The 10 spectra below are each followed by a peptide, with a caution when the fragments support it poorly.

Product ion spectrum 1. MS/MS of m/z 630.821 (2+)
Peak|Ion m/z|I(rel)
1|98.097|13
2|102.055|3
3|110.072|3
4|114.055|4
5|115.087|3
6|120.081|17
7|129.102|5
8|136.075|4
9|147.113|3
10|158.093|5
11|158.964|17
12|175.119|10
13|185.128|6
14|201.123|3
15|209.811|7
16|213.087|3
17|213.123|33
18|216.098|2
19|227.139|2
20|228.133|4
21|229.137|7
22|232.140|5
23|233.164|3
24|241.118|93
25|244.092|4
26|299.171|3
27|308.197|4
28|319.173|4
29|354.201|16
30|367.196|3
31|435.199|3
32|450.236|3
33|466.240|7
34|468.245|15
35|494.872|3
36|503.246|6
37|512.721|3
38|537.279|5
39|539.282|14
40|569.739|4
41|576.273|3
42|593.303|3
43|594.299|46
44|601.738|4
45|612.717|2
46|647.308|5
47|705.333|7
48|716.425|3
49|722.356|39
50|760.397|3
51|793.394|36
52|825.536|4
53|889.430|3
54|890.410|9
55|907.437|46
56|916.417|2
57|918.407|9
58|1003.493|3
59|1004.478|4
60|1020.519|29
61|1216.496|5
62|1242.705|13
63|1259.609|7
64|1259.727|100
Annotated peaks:
- b2, 241.118
- y6, 594.299
- y9, 907.437
- y7, 722.356
- y8, 793.394
- a2, 213.123
- y10, 1020.519
- imm. F, 120.081
- b3, 354.201
- b4, 468.245
- b5, 539.282
- a1, 98.097
- y1, 175.119
- y9-NH3, 890.410
- y4, 466.240
- y7-NH3, 705.333
- y1-NH3, 158.093
- y2, 232.140
- y5, 537.279
- internal IN, 228.133
- y3, 319.173
- internal INA, 299.171
- b4-H2O, 450.236
- y9-H2O, 889.430
- y10-NH3, 1003.493
Ranked matches:
#1 [Delta:H(2)C(2)]-VDINAQGAFSGR (confidence 90%)

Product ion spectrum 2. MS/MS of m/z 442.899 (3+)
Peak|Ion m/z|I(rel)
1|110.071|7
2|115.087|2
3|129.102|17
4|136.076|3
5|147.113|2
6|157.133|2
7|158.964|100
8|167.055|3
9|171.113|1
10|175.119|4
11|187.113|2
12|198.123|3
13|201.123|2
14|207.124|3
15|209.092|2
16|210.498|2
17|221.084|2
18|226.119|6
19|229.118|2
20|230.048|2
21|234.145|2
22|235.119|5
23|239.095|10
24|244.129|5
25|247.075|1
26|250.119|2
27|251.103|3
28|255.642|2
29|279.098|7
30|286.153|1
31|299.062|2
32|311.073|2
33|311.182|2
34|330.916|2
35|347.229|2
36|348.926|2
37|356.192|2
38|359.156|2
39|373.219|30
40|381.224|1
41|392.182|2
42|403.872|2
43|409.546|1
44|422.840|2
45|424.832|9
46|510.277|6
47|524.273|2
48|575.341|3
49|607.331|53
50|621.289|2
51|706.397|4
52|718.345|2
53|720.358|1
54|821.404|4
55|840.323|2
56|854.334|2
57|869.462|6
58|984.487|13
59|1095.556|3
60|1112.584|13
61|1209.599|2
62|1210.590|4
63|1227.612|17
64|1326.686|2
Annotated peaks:
- y5, 607.331
- y3, 373.219
- y10, 1227.612
- y9, 1112.584
- y8, 984.487
- imm. H, 110.071
- internal DY, 279.098
- y7, 869.462
- y4, 510.277
- internal PH, 235.119
- internal N[Deamidated]K, 244.129
- y10-NH3, 1210.590
- y1, 175.119
- y6, 706.397
- internal DY-CO, 251.103
- y9-NH3, 1095.556
- imm. Y, 136.076
- internal PH-CO, 207.124
- y3(2+), 187.113
- internal N[Deamidated]KD, 359.156
- p, 1326.686
- y3-NH3, 356.192
- y4(2+), 255.642
- b5, 621.289
- y10-H2O, 1209.599
- b6, 720.358
Ranked matches:
#1 VN[Deamidated]KDYVPHPTR (confidence 95%)

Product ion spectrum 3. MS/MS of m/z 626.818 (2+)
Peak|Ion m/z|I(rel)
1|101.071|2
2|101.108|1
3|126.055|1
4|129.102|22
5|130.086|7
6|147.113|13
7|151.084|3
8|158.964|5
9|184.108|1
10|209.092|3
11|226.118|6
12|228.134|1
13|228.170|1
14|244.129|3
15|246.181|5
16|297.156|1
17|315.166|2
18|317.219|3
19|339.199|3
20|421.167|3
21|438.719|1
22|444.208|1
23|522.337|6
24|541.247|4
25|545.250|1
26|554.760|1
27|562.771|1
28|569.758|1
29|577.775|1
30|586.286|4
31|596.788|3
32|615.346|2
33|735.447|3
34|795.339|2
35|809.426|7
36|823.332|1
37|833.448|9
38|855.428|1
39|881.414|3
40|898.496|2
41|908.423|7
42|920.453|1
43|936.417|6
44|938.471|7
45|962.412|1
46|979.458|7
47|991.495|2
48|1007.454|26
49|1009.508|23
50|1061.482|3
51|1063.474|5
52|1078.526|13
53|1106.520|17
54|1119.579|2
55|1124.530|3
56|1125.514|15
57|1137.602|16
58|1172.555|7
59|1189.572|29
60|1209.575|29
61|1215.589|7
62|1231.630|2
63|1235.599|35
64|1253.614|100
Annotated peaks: no assignments
Ranked matches: no peptide assigned

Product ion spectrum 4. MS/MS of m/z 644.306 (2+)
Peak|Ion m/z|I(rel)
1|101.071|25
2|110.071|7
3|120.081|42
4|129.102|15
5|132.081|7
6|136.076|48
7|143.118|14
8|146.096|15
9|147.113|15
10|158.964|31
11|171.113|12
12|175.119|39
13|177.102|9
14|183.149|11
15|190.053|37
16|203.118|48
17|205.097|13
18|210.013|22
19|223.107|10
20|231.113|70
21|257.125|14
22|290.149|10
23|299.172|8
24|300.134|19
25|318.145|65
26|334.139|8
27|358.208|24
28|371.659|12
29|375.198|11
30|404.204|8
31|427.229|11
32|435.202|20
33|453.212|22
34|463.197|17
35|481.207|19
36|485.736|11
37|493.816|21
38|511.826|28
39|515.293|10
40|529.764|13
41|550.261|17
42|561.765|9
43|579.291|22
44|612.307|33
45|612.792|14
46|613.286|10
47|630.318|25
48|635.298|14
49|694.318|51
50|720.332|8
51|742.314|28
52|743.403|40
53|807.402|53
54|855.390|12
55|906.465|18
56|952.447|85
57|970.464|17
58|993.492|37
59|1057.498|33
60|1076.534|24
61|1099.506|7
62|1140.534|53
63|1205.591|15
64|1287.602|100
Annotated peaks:
- p, 1287.602
- y7-H2O, 952.447
- b2, 231.113
- b3, 318.145
- y6, 807.402
- y5, 694.318
- imm. Y, 136.076
- a2, 203.118
- imm. F, 120.081
- y6-CH4SO, 743.403
- y1, 175.119
- y8-CH4SO, 993.492
- p-CH4SO(2+), 612.307
- y8, 1057.498
- y5-CH4SO, 630.318
- a4, 453.212
- y4, 579.291
- b4, 481.207
- b3-H2O, 300.134
- y7-CH4SO, 906.465
- y7, 970.464
- b4-H2O, 463.197
- a1, 146.096
- p-H2O(2+), 635.298
- y7(2+), 485.736
- y4-CH4SO, 515.293
- a3, 290.149
- y6(2+), 404.204
Ranked matches:
#1 [Delta:H(2)C(2)]-FGSYLDEM[Oxidation]KR (confidence 55%)
#2 other (confidence 45%)

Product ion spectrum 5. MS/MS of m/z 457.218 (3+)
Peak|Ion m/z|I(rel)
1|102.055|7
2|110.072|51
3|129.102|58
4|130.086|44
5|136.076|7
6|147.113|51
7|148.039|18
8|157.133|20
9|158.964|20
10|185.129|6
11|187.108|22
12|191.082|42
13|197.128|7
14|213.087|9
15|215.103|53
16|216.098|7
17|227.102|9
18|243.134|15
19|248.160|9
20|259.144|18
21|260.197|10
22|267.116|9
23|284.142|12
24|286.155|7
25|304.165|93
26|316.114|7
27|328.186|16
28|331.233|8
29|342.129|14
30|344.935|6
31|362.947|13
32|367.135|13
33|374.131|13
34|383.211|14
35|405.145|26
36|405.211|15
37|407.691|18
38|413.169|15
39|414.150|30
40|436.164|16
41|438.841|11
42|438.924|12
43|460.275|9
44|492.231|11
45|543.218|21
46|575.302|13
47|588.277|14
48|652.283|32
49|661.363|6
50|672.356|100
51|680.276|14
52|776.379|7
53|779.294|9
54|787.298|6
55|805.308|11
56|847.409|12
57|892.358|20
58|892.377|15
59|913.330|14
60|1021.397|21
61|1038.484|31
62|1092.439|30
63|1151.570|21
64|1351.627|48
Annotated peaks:
- y6, 672.356
- a2, 304.165
- y1-H2O, 129.102
- y1, 147.113
- imm. H, 110.072
- y1-NH3, 130.086
- a1, 191.082
- y9, 1038.484
- b9-H2O, 1092.439
- b8-H2O, 1021.397
- b4-H2O, 543.218
- y10, 1151.570
- internal AL-CO, 157.133
- b7-H2O, 892.358
- internal PDEA, 413.169
- y7(2+), 405.211
- internal PDE, 342.129
- b5-H2O, 680.276
- y5, 575.302
- internal NDH, 367.135
- y2, 260.197
- y4, 460.275
- internal PD, 213.087
- y3, 331.233
- internal DEA, 316.114
- imm. E, 102.055
- internal AL, 185.129
Ranked matches:
#1 W[Dioxidation]INDHPDEALK (confidence 90%)

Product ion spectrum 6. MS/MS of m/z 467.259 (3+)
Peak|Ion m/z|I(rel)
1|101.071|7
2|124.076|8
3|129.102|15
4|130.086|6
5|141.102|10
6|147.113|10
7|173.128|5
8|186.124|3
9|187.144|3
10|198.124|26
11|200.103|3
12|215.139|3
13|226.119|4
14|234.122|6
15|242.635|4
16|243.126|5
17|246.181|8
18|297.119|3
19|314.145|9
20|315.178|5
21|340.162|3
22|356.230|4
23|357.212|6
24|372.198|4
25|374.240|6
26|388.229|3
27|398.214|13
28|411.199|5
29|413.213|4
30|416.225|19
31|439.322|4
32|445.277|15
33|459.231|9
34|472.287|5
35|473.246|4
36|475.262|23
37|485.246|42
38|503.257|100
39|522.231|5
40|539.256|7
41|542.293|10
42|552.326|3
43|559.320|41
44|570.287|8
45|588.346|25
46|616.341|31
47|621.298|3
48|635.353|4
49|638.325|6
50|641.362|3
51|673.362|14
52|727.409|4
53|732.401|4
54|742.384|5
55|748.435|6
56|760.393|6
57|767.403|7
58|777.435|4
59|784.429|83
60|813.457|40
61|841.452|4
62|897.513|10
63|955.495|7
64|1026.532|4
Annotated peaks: no assignments
Ranked matches: no confident match

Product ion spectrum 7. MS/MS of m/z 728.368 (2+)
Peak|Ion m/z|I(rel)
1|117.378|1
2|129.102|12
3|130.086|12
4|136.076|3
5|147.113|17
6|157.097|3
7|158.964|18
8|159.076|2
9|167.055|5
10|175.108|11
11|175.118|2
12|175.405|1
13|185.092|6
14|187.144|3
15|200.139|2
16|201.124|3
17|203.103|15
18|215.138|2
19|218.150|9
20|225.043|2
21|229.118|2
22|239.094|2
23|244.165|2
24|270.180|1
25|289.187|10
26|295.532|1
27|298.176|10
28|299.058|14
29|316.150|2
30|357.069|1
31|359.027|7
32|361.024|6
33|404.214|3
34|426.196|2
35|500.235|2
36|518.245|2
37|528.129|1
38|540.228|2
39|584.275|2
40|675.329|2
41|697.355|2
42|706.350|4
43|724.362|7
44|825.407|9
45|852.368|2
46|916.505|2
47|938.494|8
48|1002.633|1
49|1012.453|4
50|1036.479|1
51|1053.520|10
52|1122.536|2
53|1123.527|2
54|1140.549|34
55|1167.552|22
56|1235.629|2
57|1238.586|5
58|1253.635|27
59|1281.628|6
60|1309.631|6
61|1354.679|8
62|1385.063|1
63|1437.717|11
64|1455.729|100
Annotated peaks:
- p, 1455.729
- y11, 1140.549
- y12, 1253.635
- b11, 1167.552
- y1, 147.113
- b2, 203.103
- y1-NH3, 130.086
- y1-H2O, 129.102
- a2, 175.108
- y3, 289.187
- y10, 1053.520
- b3-H2O, 298.176
- y2, 218.150
- y8, 825.407
- y13, 1354.679
- y9, 938.494
- y7, 724.362
- b13, 1309.631
- a13, 1281.628
- b2-H2O, 185.092
- b12, 1238.586
- y7-H2O, 706.350
- internal TI-CO, 187.144
- y2-NH3, 201.124
- y12-H2O, 1235.629
- y11-NH3, 1123.527
- internal TI, 215.138
- y2-H2O, 200.139
- y11-H2O, 1122.536
- internal TG, 159.076
- internal ISD, 316.150
- b5-H2O, 500.235
- internal DL, 229.118
- y4, 426.196
- b5, 518.245
Ranked matches:
#1 TTISDLTGQIDAAK and a sodium ion in place of a proton (+21.982 Da), position not fixed by the fragments (confidence 90%)

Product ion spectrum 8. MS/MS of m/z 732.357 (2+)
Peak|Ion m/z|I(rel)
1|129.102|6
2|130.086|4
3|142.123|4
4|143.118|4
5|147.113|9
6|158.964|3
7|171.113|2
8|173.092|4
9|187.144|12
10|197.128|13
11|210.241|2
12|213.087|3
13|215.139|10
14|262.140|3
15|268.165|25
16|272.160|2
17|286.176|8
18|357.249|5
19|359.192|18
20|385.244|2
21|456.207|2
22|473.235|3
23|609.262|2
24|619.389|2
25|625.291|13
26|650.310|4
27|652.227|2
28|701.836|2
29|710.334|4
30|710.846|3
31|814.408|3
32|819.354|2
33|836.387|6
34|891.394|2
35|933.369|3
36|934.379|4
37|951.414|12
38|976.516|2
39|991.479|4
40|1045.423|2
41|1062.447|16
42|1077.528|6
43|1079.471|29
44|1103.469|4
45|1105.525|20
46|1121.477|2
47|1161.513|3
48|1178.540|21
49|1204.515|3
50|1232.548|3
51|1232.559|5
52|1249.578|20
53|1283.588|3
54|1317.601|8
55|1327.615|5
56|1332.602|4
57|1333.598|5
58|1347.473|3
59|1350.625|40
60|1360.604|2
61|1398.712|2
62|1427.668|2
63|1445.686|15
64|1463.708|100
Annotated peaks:
- p, 1463.708
- y12, 1350.625
- y9, 1079.471
- b3-H2O, 268.165
- y10, 1178.540
- b10, 1105.525
- y11, 1249.578
- y3, 359.192
- y9-NH3, 1062.447
- y11(2+), 625.291
- b2-H2O, 197.128
- y8, 951.414
- a2, 187.144
- b2, 215.139
- y1, 147.113
- b3, 286.176
- b12, 1317.601
- y1-H2O, 129.102
- a10, 1077.528
- y12-NH3, 1333.598
- a4, 357.249
- b6, 650.310
- y1-NH3, 130.086
- internal AV-CO, 143.118
- internal TA, 173.092
- y12-H2O, 1332.602
- b9, 991.479
- y8-NH3, 934.379
- y10-NH3, 1161.513
- y7, 814.408
- y2, 262.140
- y4, 473.235
- internal PD, 213.087
- y11-NH3, 1232.548
- b4, 385.244
- internal AV, 171.113
- internal TAV, 272.160
- y4-NH3, 456.207
Ranked matches:
#1 ITAVQDNLNNPDK, carrying a sodium ion in place of a proton (+21.982 Da) at an undetermined site (confidence 90%)

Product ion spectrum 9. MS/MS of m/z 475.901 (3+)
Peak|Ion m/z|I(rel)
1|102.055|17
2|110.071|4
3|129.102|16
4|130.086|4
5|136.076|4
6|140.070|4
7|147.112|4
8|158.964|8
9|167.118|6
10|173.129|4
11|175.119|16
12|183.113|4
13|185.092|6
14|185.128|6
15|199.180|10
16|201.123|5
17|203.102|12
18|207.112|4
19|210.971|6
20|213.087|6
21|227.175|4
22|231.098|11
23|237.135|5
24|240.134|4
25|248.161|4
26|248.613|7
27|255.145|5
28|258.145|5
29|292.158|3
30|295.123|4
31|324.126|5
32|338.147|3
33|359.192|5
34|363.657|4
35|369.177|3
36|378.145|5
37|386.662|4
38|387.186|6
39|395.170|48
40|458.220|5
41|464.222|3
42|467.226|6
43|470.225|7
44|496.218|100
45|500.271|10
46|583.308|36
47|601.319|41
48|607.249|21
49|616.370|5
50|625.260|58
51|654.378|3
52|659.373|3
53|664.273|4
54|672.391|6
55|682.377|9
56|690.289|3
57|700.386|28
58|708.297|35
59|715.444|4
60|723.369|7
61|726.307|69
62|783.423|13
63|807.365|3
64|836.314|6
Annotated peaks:
- y4, 496.218
- y6, 726.307
- y5, 625.260
- y3, 395.170
- b5, 601.319
- b5-H2O, 583.308
- y6-H2O, 708.297
- b6, 700.386
- y5-H2O, 607.249
- imm. E, 102.055
- y1, 175.119
- b7-H2O, 783.423
- internal TE-CO, 203.102
- internal TE, 231.098
- b4, 500.271
- b6-H2O, 682.377
- p-NH3(3+), 470.225
- y4(2+), 248.613
- internal TE-H2O, 213.087
- a6, 672.391
- b3, 387.186
- b3-H2O(2+), 185.092
- b2, 258.145
- y3-NH3, 378.145
- a3, 359.192
- internal TV, 201.123
- internal TV-CO, 173.129
- internal TV-H2O, 183.113
- b2-H2O, 240.134
- y6(2+), 363.657
- b3-H2O, 369.177
- y7-H2O, 807.365
- y2, 338.147
- b5-H2O(2+), 292.158
Ranked matches:
#1 KEELTVTETGM[Dioxidation]R (confidence 90%)

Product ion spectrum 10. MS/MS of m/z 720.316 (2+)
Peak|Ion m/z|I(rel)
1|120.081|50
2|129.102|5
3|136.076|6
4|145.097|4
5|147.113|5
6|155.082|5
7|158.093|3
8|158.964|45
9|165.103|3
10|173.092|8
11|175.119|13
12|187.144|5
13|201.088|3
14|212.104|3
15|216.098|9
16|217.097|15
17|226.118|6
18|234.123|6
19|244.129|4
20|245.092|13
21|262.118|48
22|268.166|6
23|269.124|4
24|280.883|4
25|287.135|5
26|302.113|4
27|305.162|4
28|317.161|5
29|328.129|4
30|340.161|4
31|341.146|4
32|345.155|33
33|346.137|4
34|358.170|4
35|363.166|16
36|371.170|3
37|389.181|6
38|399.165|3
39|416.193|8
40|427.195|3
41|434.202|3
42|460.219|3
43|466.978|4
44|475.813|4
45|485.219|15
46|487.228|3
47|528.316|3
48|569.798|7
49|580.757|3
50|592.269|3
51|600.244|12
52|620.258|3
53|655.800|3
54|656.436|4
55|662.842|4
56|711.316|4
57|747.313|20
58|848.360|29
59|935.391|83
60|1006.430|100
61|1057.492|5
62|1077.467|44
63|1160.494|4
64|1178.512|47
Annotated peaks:
- y8, 1006.430
- y7, 935.391
- imm. F, 120.081
- b2, 262.118
- y10, 1178.512
- y9, 1077.467
- b3-H2O, 345.155
- y6, 848.360
- y5, 747.313
- b3, 363.166
- y3, 485.219
- y1, 175.119
- b2-NH3, 245.092
- y4, 600.244
- internal NT, 216.098
- internal TA, 173.092
- b4-H2O, 416.193
- a2, 234.123
- internal TAA-H2O, 226.118
- internal TA-H2O, 155.082
- internal NTA, 287.135
- internal NTA-H2O, 269.124
- internal NTAA, 358.170
- b3-NH3, 346.137
- internal TAA, 244.129
- y2-NH3, 305.162
- internal TA-CO, 145.097
- p-H2O(2+), 711.316
- y10-H2O, 1160.494
- b5-H2O, 487.228
- y10-H2O(2+), 580.757
- y1-NH3, 158.093
- b6, 592.269
- b4, 434.202
Ranked matches:
#1 FNTAASTFDM[Dioxidation]FR (confidence 90%)

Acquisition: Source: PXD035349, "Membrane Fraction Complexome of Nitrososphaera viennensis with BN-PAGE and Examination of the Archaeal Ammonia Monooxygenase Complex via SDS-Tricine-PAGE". Organism: Nitrososphaera viennensis EN76. The study characterises the membrane protein complexes of the ammonia-oxidizing archaeon Nitrososphaera viennensis to determine the subunit composition of the ammonia monooxygenase (AMO) complex. Membrane proteins from bioreactor-grown cells were separated by blue native PAGE, and gel bands were analysed by proteomics. The main AMO band was further resolved by SDS-Tricine-PAGE, and an AmoC band was digested with trypsin, chymotrypsin or GluC to distinguish AmoC homologs. The proteins were cleaved with trypsin. The experiment used Q Exactive HF as its mass spectrometer. Fragment m/z values are singly charged equivalents where a charge could be assigned, and as recorded otherwise.